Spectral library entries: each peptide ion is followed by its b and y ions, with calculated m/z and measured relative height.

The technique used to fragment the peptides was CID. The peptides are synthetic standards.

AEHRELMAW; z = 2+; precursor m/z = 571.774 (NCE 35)
201.087,40 "b2"; 205.097,160 "y1"; 276.134,190 "y2";
338.146,30 "b3"; 368.690,120 "b6^2"; 407.175,60 "y3";
434.211,340 "b7^2"; 469.729,999 "b8^2"; 471.734,460 "y7^2";
494.247,40 "b4"; 520.259,20 "y4"; 536.256,60 "y8^2";
623.290,40 "b5"; 736.374,220 "b6"; 805.403,60 "y6";
867.414,400 "b7"; 938.451,350 "b8"; 942.461,50 "y7"

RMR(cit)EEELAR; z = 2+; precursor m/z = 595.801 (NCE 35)
359.240,20 "y3"; 488.283,20 "y4"; 574.277,999 "b4";
617.325,30 "y5"; 746.368,40 "y6"; 832.362,20 "b6";
1016.483,10 "b8"

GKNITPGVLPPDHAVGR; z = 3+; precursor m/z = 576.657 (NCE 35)
175.119,30 "y1"; 186.124,50 "b2"; 232.140,10 "y2";
270.156,30 "y5^2"; 300.167,50 "b3"; 327.670,10 "y6^2";
331.209,20 "y3"; 334.690,10 "b7^2"; 376.196,110 "y7^2";
384.224,40 "b8^2"; 402.246,40 "y4"; 413.251,70 "b4";
424.722,999 "y8^2"; 440.766,60 "b9^2"; 481.264,160 "y9^2";
489.293,70 "b10^2"; 514.298,190 "b5"; 530.799,110 "y10^2";
537.819,30 "b11^2"; 539.305,140 "y5"; 559.309,460 "y11^2";
595.332,80 "b12^2"; 607.836,649 "y12^2"; 611.351,50 "b6";
654.332,40 "y6"; 658.359,390 "y13^2"; 663.862,80 "b13^2";
668.373,40 "b7"; 699.380,50 "b14^2"; 714.902,160 "y14^2";
748.915,10 "b15^2"; 751.385,200 "y7"; 767.441,140 "b8";
771.923,529 "y15^2"; 777.425,60 "b16^2"; 835.970,20 "y16^2";
848.437,460 "y8"; 880.525,270 "b9"; 961.521,60 "y9";
1117.611,10 "y11"; 1214.664,20 "y12"

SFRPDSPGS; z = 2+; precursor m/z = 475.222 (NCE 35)
235.108,50 "b2"; 260.124,350 "y3"; 347.156,100 "y4";
391.209,310 "b3"; 394.190,300 "b7^2"; 422.701,999 "b8^2";
431.706,100 "y8^2"; 462.183,50 "y5"; 488.262,20 "b4";
559.236,200 "y6"; 603.289,90 "b5"; 690.321,539 "b6";
715.337,150 "y7"; 844.395,160 "b8"